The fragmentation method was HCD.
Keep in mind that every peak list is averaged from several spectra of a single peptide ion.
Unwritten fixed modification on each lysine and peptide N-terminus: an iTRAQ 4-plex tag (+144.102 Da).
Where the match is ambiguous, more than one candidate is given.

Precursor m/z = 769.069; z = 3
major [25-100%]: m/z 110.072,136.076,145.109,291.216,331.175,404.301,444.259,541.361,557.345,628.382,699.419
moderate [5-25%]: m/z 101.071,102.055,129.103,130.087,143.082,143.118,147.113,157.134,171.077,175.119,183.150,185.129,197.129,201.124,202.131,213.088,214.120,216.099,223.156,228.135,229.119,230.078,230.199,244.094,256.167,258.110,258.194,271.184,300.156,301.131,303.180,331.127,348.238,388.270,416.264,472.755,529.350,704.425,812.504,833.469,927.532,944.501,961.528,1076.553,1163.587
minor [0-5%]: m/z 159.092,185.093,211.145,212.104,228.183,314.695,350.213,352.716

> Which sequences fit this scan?
GEIIAALDNTSDQEYHIK (99%)

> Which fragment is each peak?
imm(Q) 101.071; imm(E) 102.055; imm(H) 110.072; imm(Y) 136.076; int AA 143.082; intact tag 145.109; int IA-CO 157.134; int IA 185.129; int LD-CO 201.124; b(1) 202.131; int NT 216.099; int LD 229.119; int DN 230.078; int DQ 244.094; int IAA 256.167; int QE 258.110; y(3)^2 271.184; y(1) 291.216; int ALD 300.156; int YH 301.131; a(2) 303.180; int DNT 331.127; b(2) 331.175; y(4)^2 352.716; y(2) 404.301; a(3) 416.264; b(3) 444.259; y(6)-NH3^2 472.755; a(4) 529.350; y(3) 541.361; b(4) 557.345; b(5) 628.382; b(6) 699.419; y(4) 704.425; b(7) 812.504; y(5) 833.469; b(8) 927.532; y(6)-NH3 944.501; y(6) 961.528; y(7) 1076.553; y(8) 1163.587

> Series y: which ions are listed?
y1, y2, y3, y4, y5, y6, y7 and y8.

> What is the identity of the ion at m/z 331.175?
m/z 331.175, ion b(2), the first 2 residues (GE), charge 1+.